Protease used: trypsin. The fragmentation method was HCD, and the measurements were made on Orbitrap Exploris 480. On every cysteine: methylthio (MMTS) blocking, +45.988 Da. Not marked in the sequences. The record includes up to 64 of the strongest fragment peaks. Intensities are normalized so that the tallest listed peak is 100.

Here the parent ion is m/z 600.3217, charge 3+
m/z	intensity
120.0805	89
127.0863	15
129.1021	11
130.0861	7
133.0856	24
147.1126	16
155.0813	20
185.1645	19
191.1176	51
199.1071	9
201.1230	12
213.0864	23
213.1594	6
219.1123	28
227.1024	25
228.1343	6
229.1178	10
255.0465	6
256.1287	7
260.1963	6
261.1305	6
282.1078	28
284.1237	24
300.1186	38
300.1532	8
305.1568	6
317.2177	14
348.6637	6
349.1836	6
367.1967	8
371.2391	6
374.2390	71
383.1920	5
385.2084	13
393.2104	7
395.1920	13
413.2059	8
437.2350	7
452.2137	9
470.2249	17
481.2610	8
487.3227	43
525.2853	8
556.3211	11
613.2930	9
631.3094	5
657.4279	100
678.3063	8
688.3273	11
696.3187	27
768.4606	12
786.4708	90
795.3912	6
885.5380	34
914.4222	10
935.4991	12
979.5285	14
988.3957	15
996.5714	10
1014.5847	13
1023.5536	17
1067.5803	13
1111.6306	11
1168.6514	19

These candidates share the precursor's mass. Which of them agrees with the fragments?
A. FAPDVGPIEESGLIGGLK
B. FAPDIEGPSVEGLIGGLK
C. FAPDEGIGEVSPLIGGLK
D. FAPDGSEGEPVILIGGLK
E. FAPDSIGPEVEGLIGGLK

E fits best.

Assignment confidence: 99%
What each peak is: imm. F at 120.0805 | GP-CO internal at 127.0863 | y1-H2O at 129.1021 | y1-NH3 at 130.0861 | y1 at 147.1126 | GP internal at 155.0813 | a2 at 191.1176 | PE-CO internal at 199.1071 | SI internal at 201.1230 | PD internal at 213.0864 | b2 at 219.1123 | PE internal at 227.1024 | IGG internal at 228.1343 | EV internal at 229.1178 | y2 at 260.1963 | PDS-H2O internal at 282.1078 | APD internal at 284.1237 | PDS internal at 300.1186 | EGL internal at 300.1532 | y3 at 317.2177 | y4 at 374.2390 | GPEV internal at 383.1920 | PDSIG internal at 470.2249 | y5 at 487.3227 | y11++ at 556.3211 | b6-H2O at 613.2930 | b6 at 631.3094 | y7 at 657.4279 | b7 at 688.3273 | y8-H2O at 768.4606 | y8 at 786.4708 | y9 at 885.5380 | b9 at 914.4222 | y10-H2O at 996.5714 | y10 at 1014.5847 | y11 at 1111.6306 | y12 at 1168.6514